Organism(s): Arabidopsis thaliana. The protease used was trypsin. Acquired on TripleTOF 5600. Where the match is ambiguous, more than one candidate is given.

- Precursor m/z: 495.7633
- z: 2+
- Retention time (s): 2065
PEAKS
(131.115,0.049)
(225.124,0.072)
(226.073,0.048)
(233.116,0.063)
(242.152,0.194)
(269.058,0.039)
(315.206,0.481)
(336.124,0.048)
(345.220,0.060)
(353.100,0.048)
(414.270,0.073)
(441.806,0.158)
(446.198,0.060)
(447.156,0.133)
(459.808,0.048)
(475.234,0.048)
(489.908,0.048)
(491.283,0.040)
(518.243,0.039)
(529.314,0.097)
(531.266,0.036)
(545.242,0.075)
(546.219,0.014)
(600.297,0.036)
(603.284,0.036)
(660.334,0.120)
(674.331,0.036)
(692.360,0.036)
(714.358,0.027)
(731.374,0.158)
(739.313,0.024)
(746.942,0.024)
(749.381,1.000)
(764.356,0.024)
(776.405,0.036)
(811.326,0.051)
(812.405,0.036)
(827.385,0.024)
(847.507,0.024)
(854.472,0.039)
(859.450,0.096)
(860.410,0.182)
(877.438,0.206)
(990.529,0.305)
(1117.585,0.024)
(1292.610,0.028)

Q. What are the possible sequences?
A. IQGYDVPAK
Probability correct: 0.99
Other possibilities: none found

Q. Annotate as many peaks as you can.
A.
315.21	y3
414.27	y4
692.36	y6
749.38	y7
877.44	y8
242.15	b2
731.37	y7-H2O
860.41	y8-NH3
225.12	b2-NH3
827.39	b8-NH3
990.53	prec

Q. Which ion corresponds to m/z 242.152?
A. It is b2 at m/z 242.152: the first 2 residues (IQ), charge 1+.

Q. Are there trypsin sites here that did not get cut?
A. Missed cleavages: none.

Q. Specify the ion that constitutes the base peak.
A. m/z 749.381 is labelled y7, which refers to the last 7 residues (GYDVPAK), charge 1+.